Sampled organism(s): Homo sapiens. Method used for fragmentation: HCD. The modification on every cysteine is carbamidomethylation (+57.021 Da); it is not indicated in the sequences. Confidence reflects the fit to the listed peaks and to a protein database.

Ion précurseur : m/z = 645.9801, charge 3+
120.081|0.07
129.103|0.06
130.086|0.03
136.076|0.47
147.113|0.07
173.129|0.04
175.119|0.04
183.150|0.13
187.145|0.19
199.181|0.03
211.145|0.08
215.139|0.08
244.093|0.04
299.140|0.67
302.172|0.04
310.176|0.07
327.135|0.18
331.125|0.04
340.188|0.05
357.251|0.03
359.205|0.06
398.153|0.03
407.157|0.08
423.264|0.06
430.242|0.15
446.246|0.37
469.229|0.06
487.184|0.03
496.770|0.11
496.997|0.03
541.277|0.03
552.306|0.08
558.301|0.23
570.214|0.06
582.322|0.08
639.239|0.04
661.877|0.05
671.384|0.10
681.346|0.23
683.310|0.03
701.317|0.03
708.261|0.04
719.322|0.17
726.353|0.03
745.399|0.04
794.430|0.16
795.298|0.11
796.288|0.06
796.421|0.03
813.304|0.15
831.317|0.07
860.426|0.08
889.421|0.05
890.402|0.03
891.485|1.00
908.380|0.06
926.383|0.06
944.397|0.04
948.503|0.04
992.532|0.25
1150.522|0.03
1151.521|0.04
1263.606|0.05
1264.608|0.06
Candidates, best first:
#1 YYGGESSSITPLEELYK, secure, 99%
Molecular formula: C88H130N18O31 | Bond coverage: 10 of 16 | Protein match: Rab GDP dissociation inhibitor alpha (GDI1, P31150) | Position in protein: 38-54 | Protein's organism: Homo sapiens
What each peak is:
- 891.485: y_7
- 299.140: a_2
- 136.076: Y immonium
- 446.246: y_7^2+
- 992.532: y_8
- 681.346: y_5
- 327.135: b_2
- 794.430: y_6
- 813.304: b_8-H2O
- 183.150: int PL-CO
- 496.770: y_8^2+
- 552.306: y_4
- 211.145: int PL
- 407.157: int YGGE
- 310.176: y_2
- 147.113: y_1
- 831.317: b_8
- 129.103: y_1-H2O
- 469.229: int PLEE
- 926.383: b_9-H2O
- 423.264: y_3
- 340.188: int PLE
- 244.093: int GGE
- 331.125: int GGES
- 639.239: b_6-H2O
- 944.397: b_9
- 302.172: int SIT
- 130.086: y_1-NH3
Likely also present: TLDSWRDEFLIQASPR (3+), giving y_1 175.119, b_2 215.139, y_3 359.205, y_4 430.242, y_5 558.301, y_6 671.384, b_9 1150.522, b_10 1263.606